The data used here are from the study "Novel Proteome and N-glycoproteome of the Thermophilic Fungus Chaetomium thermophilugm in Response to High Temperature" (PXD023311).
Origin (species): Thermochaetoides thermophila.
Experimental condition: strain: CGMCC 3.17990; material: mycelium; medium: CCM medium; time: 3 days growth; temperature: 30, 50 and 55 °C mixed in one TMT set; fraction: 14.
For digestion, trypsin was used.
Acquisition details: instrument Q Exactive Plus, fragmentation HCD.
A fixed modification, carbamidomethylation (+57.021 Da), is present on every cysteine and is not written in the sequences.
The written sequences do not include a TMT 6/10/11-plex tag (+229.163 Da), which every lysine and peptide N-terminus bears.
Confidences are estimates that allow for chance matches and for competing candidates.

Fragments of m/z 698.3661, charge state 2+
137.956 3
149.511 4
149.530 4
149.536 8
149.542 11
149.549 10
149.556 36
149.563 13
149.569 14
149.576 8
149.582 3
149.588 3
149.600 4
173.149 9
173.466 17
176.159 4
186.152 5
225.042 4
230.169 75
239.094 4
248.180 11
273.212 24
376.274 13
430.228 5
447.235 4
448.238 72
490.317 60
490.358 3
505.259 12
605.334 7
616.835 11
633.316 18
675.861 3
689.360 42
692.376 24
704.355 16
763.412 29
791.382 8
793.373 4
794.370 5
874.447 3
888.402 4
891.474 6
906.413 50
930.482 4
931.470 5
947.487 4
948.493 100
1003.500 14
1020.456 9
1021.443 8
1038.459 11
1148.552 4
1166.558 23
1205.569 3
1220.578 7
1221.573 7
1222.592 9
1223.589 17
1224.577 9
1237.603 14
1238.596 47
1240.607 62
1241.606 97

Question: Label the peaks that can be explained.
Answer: 376.27 -> y1+ +K, 490.32 -> y2+ +N, 692.38 -> y4+ +SD, 763.41 -> y5+ +A, 891.47 -> y6+ +Q, 948.49 -> y7+ +G, 448.24 -> b1+ +W(+31.99), 505.26 -> b2+ +G, 633.32 -> b3+ +Q, 704.36 -> b4+ +A, 791.38 -> b5+ +S, 906.41 -> b6+ +D, 1020.46 -> b7+ +N, 874.45 -> y6-NH3+, 930.48 -> y7-H2O+, 931.47 -> y7-NH3+, 888.40 -> b6-H2O+, 689.36 -> prec-H2O++, 230.17 -> tag ion

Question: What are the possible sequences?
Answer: W(+31.99)GQASDNK
Posterior probability: 90%
Alternative assignments: none in contention

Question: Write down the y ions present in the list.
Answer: y1, y2, y4, y5, y6 and y7.

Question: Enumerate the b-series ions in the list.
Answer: b1, b2, b3, b4, b5, b6 and b7.

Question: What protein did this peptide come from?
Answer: Branchpoint-bridging protein (CTHT_0068240, G0SH06, Chaetomium thermophilum), residues 70 to 77.